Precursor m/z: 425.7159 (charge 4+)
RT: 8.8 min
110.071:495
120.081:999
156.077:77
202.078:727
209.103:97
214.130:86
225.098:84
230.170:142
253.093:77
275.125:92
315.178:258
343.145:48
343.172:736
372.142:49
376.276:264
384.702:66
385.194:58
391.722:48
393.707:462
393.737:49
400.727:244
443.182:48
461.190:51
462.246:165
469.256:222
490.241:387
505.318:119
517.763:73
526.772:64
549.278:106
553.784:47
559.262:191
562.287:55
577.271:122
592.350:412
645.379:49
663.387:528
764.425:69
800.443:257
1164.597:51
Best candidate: RGEFSADHHASEK(+229.16) (prob. 0.99)
Chemical formula: C69[13C]4H111N22[15N]O24 | Calculated mass: 1698.8277 Da | Precursor error: +4.0 ppm | Cleavages seen: 11 of 12 | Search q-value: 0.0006 | Stretches of unproven order: R1-G2
Identified fragments: imm F at 120.08, b3 at 343.17, y4 at 663.39, imm H at 110.07, y3 at 592.35, b4 at 490.24, y1 at 376.28, a3 at 315.18, y5 at 800.44, y5²⁺ at 400.73, y6²⁺ at 469.26, b5-H2O at 559.26, a4 at 462.25, intact tag at 230.17, b5 at 577.27, y2 at 505.32, a5 at 549.28, internal HA at 209.10, internal HH at 275.13, b2 at 214.13, internal DH-CO at 225.10, internal DH at 253.09, y7-H2O²⁺ at 517.76, y7²⁺ at 526.77, y8²⁺ at 562.29, internal ADHH at 461.19, y4-H2O at 645.38, y5-H2O²⁺ at 391.72

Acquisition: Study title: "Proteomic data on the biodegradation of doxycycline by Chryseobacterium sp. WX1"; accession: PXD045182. The biological source of the sample is Chryseobacterium sp. P567. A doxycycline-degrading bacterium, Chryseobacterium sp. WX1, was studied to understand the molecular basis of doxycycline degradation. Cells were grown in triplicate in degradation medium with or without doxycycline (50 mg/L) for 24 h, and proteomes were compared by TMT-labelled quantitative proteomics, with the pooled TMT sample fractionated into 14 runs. Sample details: strain: WX1; material: cells; time: 24 h; medium: doxycycline degradation medium. Cleavage enzyme: trypsin. Instrument: Orbitrap Exploris 480 (fragmentation by HCD).